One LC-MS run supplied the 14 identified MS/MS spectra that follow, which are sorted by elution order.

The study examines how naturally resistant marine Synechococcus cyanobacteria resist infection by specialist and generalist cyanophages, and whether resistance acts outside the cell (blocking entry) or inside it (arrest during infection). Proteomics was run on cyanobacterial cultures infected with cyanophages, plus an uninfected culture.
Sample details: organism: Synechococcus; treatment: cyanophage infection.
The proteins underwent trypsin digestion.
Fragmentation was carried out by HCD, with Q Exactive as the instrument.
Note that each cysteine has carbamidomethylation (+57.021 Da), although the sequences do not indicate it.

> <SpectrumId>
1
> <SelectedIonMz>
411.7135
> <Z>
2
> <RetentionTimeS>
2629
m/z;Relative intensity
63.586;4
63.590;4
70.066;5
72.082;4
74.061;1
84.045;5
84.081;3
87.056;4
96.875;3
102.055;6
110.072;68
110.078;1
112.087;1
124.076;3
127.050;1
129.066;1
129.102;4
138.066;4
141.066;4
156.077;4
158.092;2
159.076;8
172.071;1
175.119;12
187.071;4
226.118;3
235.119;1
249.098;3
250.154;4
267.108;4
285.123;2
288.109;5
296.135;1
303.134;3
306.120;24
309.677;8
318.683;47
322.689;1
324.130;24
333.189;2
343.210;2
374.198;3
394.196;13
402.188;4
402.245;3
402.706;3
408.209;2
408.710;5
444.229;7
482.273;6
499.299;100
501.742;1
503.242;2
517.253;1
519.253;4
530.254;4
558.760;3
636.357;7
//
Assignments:
y1: 175.119
y3: 402.245
y4: 499.299
y4++: 250.154
y5: 636.357
y5++: 318.683
b2: 187.071
b3: 324.130
y1-NH3: 158.092
y4-NH3: 482.273
y6-H2O++: 374.198
b3-H2O: 306.120
a2: 159.076
a3: 296.135
precursor-H2O++: 402.706
internal-PQ: 226.118
internal-HP: 235.119
internal-EH-H2O: 249.098
internal-EH: 267.108
imm. P: 70.066
imm. V: 72.082
imm. E-H2O: 84.045
imm. E: 102.055
imm. H: 110.072
imm. R-NH3: 112.087
Rank 1: GEHPQVR, probability 0.90
PTMs: none | Share of listed intensity explained: 76%

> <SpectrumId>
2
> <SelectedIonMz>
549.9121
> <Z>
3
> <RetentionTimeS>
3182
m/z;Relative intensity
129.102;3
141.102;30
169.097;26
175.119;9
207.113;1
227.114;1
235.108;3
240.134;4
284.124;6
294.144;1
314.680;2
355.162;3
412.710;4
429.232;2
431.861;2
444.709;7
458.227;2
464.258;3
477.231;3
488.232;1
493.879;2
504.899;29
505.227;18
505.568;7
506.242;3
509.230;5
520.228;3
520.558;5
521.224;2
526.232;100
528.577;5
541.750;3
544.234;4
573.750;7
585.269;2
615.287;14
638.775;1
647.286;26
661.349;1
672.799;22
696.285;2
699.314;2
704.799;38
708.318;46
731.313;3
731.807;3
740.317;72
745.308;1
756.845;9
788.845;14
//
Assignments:
y1: 175.119
y5: 585.269
y7++: 444.709
y8++: 509.230
y9++: 573.750
y10++: 647.286
y11++: 704.799
y12++: 740.317
y12+++: 493.879
y13++: 788.845
y13+++: 526.232
b2: 169.097
b3: 240.134
b4: 355.162
y7-CH4SO++: 412.710
y8-CH4SO++: 477.231
y9-CH4SO++: 541.750
y10-CH4SO++: 615.287
y10-NH3++: 638.775
y11-CH4SO++: 672.799
y11-NH3++: 696.285
y12-CH4SO++: 708.318
y12-H2O++: 731.313
y12-NH3++: 731.807
y13-CH4SO++: 756.845
a2: 141.102
precursor-CH4SO+++: 528.577
precursor-NH3+++: 544.234
internal-PAD: 284.124
Rank 1: APADFEEM[Oxidation]RGHSER, probability 0.99
PTMs: oxidation on M8 | Share of listed intensity explained: 84%

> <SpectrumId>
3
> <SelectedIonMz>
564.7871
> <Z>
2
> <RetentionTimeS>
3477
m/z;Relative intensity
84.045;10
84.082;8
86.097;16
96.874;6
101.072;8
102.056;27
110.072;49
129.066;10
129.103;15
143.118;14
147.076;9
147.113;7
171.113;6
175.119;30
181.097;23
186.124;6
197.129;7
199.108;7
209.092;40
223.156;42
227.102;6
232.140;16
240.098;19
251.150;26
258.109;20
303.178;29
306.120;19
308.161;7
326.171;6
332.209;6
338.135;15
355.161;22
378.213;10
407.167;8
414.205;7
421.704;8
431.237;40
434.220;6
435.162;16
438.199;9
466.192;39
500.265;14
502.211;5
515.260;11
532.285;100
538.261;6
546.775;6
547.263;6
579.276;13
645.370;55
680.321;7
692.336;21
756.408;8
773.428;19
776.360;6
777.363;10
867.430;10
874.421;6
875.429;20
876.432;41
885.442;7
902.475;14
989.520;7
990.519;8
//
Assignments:
y1: 175.119
y2: 303.178
y3: 431.237
y4: 532.285
y5: 645.370
y6: 773.428
y7: 902.475
y8++: 500.265
b2: 227.102
y4-NH3: 515.260
y6-NH3: 756.408
y6-H2O++: 378.213
y7-NH3: 885.442
b2-H2O: 209.092
b3-H2O: 338.135
b4-H2O: 466.192
b5-H2O: 579.276
b6-H2O: 680.321
a1: 102.056
a2: 199.108
internal-EQ-H2O: 240.098
internal-EQ: 258.109
internal-PEQ: 355.161
imm. E-H2O: 84.045
imm. L/I: 86.097
imm. Q: 101.072
Rank 1: EPEQLTQQR, probability 0.99
PTMs: none | Share of listed intensity explained: 55%

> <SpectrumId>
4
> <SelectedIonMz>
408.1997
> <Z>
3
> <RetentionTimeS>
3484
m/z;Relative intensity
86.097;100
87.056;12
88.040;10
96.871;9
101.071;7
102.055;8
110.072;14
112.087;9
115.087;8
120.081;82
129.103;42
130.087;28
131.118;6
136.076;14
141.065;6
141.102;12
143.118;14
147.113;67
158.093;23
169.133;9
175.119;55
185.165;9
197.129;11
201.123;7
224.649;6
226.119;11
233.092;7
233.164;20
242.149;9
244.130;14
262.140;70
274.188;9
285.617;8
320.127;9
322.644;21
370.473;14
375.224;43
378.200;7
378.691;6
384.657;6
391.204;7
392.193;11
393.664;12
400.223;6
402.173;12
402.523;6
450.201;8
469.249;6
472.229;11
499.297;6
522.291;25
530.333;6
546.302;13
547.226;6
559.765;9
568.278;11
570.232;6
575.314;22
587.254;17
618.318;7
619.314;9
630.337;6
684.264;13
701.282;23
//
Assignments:
y1: 147.113
y2: 262.140
y3: 375.224
y4: 522.291
y9++: 568.278
b4: 472.229
b5: 587.254
y1-H2O: 129.103
y1-NH3: 130.087
y2-H2O: 244.130
y5-H2O: 618.318
y5-NH3: 619.314
y9-NH3++: 559.765
b5-NH3: 570.232
b5-NH3++: 285.617
b6-NH3: 684.264
precursor-NH3+++: 402.523
imm. L/I: 86.097
imm. N: 87.056
imm. D: 88.040
imm. R-NH3: 112.087
imm. F: 120.081
Rank 1: SNRNDNFIDK, probability 0.99
PTMs: none | Share of listed intensity explained: 55%

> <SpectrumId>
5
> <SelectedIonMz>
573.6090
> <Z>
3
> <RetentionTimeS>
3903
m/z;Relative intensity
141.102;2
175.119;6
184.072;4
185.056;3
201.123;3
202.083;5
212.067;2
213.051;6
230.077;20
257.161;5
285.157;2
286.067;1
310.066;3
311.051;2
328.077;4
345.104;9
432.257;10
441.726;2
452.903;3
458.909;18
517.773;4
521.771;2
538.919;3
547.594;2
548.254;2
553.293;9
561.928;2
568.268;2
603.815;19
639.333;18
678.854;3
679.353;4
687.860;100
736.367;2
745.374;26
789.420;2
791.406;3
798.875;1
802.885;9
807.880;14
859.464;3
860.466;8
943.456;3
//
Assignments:
y1: 175.119
y3: 432.257
y6: 791.406
y8++: 517.773
y9++: 553.293
y10++: 603.815
y11++: 639.333
y12++: 687.860
y12+++: 458.909
y13++: 745.374
y14++: 802.885
b2: 230.077
b3: 345.104
y12-H2O++: 678.854
y12-NH3++: 679.353
y13-H2O++: 736.367
b2-H2O: 212.067
b2-NH3: 213.051
b3-NH3: 328.077
a2: 202.083
Rank 1: NDDPATASRPFDKER, probability 0.99
PTMs: none | Share of listed intensity explained: 79%

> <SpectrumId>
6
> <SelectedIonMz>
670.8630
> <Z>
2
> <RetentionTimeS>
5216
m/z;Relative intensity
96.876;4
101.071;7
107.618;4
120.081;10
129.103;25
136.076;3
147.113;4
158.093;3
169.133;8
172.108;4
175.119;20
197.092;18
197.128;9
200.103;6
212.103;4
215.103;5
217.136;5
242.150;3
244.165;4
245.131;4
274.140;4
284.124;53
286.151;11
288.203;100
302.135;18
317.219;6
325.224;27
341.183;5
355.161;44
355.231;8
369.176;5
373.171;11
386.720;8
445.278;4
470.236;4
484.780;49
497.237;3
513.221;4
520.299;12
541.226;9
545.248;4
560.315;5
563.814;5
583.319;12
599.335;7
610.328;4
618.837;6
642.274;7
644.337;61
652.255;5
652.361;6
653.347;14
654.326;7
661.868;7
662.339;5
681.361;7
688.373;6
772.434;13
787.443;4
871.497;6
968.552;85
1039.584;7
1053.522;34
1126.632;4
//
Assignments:
y1: 175.119
y2: 288.203
y6: 644.337
y7: 772.434
y7++: 386.720
y8: 871.497
y9: 968.552
y9++: 484.780
y10: 1039.584
y10++: 520.299
y11: 1126.632
y11++: 563.814
y12++: 599.335
b2: 215.103
b3: 302.135
b4: 373.171
b11: 1053.522
y1-NH3: 158.093
b2-H2O: 197.092
b3-H2O: 284.124
b4-H2O: 355.161
a3: 274.140
internal-PV-CO: 169.133
internal-PV: 197.128
internal-PVK: 325.224
Rank 1: [Acetyl]-TASAPVKPGSDLR, probability 0.99
PTMs: acetylation on the N-terminus | Share of listed intensity explained: 72%

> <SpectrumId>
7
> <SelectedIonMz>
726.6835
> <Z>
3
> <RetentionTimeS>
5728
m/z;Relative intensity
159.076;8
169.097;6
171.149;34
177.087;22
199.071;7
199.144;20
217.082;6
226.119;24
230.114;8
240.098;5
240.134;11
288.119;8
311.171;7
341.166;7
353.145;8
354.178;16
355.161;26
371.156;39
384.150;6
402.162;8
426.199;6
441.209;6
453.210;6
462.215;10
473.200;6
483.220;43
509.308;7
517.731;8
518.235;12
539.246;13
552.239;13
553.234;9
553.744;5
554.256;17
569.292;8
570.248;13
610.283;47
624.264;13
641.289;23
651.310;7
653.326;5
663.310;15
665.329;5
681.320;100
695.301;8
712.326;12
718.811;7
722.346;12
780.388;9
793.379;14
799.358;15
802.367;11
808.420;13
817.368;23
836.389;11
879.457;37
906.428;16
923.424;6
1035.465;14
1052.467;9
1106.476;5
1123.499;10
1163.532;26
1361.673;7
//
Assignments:
y2: 177.087
y9: 817.368
b2: 199.144
b6: 569.292
b9: 808.420
b10: 879.457
b14: 1361.673
y2-H2O: 159.076
y3-H2O: 230.114
y9-H2O: 799.358
a2: 171.149
internal-PAA: 240.134
internal-SEA: 288.119
internal-PAAA: 311.171
internal-PAAN: 354.178
internal-PQE: 355.161
internal-PGSE: 371.156
internal-ANSE: 402.162
internal-APQE: 426.199
internal-PAANS: 441.209
internal-PQEQ: 483.220
internal-PGSEPA: 539.246
internal-PAANSE: 570.248
internal-PQEQPA: 651.310
Rank 1: VVPGSEPAAAPQEQPAANSEAAS, probability 0.90
PTMs: none | Share of listed intensity explained: 42%

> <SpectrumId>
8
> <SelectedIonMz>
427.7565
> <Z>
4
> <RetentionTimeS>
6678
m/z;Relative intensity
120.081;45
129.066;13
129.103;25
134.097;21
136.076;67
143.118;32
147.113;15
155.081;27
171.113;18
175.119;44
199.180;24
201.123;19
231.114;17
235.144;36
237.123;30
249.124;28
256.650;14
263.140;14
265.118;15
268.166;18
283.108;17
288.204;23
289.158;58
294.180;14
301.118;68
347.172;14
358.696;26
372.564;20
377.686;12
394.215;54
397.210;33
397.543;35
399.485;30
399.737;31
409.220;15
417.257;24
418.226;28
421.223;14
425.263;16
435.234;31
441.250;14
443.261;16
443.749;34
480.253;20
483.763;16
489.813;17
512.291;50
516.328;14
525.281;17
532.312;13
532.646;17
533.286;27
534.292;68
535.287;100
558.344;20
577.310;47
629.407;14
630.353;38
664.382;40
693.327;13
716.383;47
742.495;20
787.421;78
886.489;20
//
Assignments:
y1: 175.119
y3: 417.257
y4: 516.328
y5: 629.407
y6: 742.495
y8++: 489.813
y9++: 558.344
y9+++: 372.564
y11++: 664.382
y11+++: 443.261
y14+++: 532.312
y14++++: 399.485
b3: 268.166
b9++: 483.763
y14++++ M+1: 399.737
y14+++ M+1: 532.646
Rank 1: LPGLPDHHVLLVNKR, probability 0.90
PTMs: none | Share of listed intensity explained: 19%

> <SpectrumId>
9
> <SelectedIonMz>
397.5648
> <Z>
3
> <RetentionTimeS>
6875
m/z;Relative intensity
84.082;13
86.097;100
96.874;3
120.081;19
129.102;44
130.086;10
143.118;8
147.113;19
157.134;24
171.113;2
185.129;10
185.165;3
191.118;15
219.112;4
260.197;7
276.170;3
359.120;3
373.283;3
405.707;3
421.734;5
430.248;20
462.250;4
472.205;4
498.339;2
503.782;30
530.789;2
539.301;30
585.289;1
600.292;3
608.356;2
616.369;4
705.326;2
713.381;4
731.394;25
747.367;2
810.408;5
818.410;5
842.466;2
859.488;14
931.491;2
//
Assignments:
y1: 147.113
y2: 260.197
y3: 373.283
y5: 616.369
y6: 731.394
y7: 859.488
y7++: 430.248
y8++: 503.782
y9++: 539.301
b2: 185.129
b7: 818.410
b8: 931.491
y1-H2O: 129.102
y1-NH3: 130.086
y6-H2O: 713.381
y7-NH3: 842.466
y7-NH3++: 421.734
y9-NH3++: 530.789
a2: 157.134
internal-AF-CO: 191.118
internal-AF: 219.112
internal-FK: 276.170
internal-DNE: 359.120
internal-DNEL: 472.205
imm. K-NH3: 84.082
imm. L/I: 86.097
imm. F: 120.081
Rank 1: LAFKDNELIK, probability 0.99
PTMs: none | Share of listed intensity explained: 92%

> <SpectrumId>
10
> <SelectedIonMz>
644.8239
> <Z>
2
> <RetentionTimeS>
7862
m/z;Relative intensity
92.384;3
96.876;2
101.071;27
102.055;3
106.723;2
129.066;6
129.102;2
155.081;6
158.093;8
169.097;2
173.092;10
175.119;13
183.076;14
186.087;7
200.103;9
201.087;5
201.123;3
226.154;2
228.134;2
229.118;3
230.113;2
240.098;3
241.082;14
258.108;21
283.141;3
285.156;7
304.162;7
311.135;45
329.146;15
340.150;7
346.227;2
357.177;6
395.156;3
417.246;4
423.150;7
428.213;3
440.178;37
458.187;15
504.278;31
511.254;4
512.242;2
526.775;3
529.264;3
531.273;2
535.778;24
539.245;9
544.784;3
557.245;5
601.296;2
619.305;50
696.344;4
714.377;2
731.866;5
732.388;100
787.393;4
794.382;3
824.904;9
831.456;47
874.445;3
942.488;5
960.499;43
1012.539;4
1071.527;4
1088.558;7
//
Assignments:
y1: 175.119
y2: 304.162
y3: 417.246
y4: 504.278
y5: 619.305
y6: 732.388
y7: 831.456
y8: 960.499
y9: 1088.558
y9++: 544.784
b2: 201.087
b3: 329.146
b4: 458.187
y1-NH3: 158.093
y5-H2O: 601.296
y6-H2O: 714.377
y8-H2O: 942.488
y9-NH3: 1071.527
y9-H2O++: 535.778
b2-H2O: 183.076
b3-H2O: 311.135
b4-H2O: 440.178
b5-H2O: 539.245
a1: 102.055
a2: 173.092
internal-AQ: 200.103
internal-SL: 201.123
internal-EV: 229.118
internal-QE-CO: 230.113
internal-QE-H2O: 240.098
internal-QE: 258.108
internal-QEV: 357.177
internal-AQEV: 428.213
imm. Q: 101.071
Rank 1: EAQEVLDSLER, probability 0.99
PTMs: none | Share of listed intensity explained: 82%

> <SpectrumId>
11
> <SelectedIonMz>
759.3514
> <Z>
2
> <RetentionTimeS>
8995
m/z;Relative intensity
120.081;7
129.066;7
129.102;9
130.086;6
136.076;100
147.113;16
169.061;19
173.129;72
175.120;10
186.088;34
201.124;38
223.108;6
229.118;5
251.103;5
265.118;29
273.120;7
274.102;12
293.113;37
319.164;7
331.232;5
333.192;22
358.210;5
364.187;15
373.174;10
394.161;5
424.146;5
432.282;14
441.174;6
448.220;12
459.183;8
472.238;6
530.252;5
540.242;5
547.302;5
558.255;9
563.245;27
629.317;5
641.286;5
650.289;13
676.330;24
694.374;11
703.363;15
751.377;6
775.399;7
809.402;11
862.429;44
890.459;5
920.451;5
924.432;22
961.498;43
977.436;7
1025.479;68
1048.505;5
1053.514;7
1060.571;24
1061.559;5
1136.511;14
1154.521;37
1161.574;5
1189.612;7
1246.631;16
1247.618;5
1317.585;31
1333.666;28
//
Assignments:
y1: 147.113
y3: 331.232
y4: 432.282
y6: 694.374
y7: 809.402
y8: 924.432
y9: 1025.479
y10: 1154.521
y11: 1317.585
b2: 201.124
b3: 364.187
y1-H2O: 129.102
y1-NH3: 130.086
y10-H2O: 1136.511
y11-H2O++: 650.289
a2: 173.129
internal-YE-CO: 265.118
internal-YE: 293.113
internal-YET: 394.161
imm. F: 120.081
imm. Y: 136.076
Rank 1: SLYETDDFDTALK, probability 0.90
PTMs: none | Share of listed intensity explained: 53%

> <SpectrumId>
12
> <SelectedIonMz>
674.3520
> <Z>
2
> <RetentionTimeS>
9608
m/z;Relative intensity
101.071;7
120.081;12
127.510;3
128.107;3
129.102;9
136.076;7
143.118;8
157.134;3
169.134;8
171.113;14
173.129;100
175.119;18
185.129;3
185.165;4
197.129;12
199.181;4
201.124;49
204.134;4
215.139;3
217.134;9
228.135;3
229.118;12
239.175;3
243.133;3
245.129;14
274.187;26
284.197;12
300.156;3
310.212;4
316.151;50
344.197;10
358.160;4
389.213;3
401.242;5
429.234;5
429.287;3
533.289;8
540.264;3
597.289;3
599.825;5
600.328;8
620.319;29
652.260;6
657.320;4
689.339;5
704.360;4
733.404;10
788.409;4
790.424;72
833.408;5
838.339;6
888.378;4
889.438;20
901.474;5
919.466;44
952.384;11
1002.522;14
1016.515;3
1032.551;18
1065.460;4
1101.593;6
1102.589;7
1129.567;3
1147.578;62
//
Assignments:
y1: 175.119
y2: 274.187
y4: 533.289
y5: 620.319
y6: 733.404
y7: 790.424
y8: 919.466
y9: 1032.551
y10: 1147.578
b2: 201.124
b3: 316.151
b4: 429.234
y10-H2O: 1129.567
b5-H2O: 540.264
b6-H2O: 597.289
a2: 173.129
a4: 401.242
internal-GL-CO: 143.118
internal-GL: 171.113
internal-LE-CO: 215.139
internal-DL: 229.118
internal-LE: 243.133
internal-LEG: 300.156
internal-DLE: 358.160
Rank 1: TVDLEGLSCVVR, probability 0.99
PTMs: only the fixed ones | Share of listed intensity explained: 68%
Probably mixed in: FPVIGQSLDDVR [z=2] - b2 245.129, b3 344.197, y3 389.213, y6 704.360, y8 889.438, y9 1002.522, y10 1101.593

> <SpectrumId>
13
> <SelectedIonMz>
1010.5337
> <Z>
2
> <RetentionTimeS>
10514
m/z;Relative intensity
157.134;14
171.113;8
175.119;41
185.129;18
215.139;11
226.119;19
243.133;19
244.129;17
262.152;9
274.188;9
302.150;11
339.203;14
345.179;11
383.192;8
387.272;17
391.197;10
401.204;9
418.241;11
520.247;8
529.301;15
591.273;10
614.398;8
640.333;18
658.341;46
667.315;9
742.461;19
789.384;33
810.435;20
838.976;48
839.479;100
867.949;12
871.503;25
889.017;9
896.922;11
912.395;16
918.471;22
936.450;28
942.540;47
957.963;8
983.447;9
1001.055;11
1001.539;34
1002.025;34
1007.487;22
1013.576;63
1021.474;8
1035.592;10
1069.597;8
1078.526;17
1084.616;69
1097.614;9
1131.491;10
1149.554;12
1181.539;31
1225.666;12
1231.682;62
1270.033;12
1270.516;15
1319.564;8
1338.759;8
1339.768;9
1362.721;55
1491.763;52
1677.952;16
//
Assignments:
y1: 175.119
y2: 274.188
y3: 387.272
y5: 614.398
y6: 742.461
y7: 871.503
y8: 942.540
y9: 1013.576
y10: 1084.616
y11: 1231.682
y12: 1362.721
y13: 1491.763
y14++: 810.435
y15++: 867.949
y16++: 918.471
b2: 185.129
b4: 401.204
b5: 529.301
b6: 658.341
b7: 789.384
b8: 936.450
b9: 1007.487
b10: 1078.526
b11: 1149.554
b4-H2O: 383.192
b6-H2O: 640.333
a2: 157.134
precursor-NH3++: 1002.025
internal-LT: 215.139
internal-DK: 244.129
internal-TDK: 345.179
Rank 1: ALTDKEMFAAAEQQVLVR, probability 0.99
PTMs: none | Share of listed intensity explained: 61%

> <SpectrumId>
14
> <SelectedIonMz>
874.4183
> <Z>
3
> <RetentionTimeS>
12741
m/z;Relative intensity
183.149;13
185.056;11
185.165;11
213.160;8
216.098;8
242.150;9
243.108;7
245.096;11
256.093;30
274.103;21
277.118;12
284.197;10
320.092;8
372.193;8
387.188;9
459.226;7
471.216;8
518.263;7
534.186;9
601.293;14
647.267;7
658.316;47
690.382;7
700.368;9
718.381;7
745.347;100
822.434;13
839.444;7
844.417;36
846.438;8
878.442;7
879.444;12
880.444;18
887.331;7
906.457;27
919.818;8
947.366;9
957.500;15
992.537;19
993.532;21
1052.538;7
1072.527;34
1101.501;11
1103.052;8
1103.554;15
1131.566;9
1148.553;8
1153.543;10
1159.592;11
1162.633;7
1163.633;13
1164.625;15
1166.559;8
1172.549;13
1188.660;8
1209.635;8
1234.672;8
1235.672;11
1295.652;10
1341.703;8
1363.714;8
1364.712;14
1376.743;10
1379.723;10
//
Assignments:
y5: 601.293
y6: 658.316
y7: 745.347
y8: 844.417
y9: 957.500
y10: 1072.527
b2: 277.118
b4: 518.263
b6: 718.381
b7: 846.438
b10: 1131.566
b3-H2O: 372.193
b6-H2O: 700.368
a6: 690.382
internal-GM[Oxidation]D: 320.092
Rank 1: EFLQSIQDGLGM[Oxidation]DVDLVSGPEEAR, probability 0.90
PTMs: oxidation on M12 | Share of listed intensity explained: 37%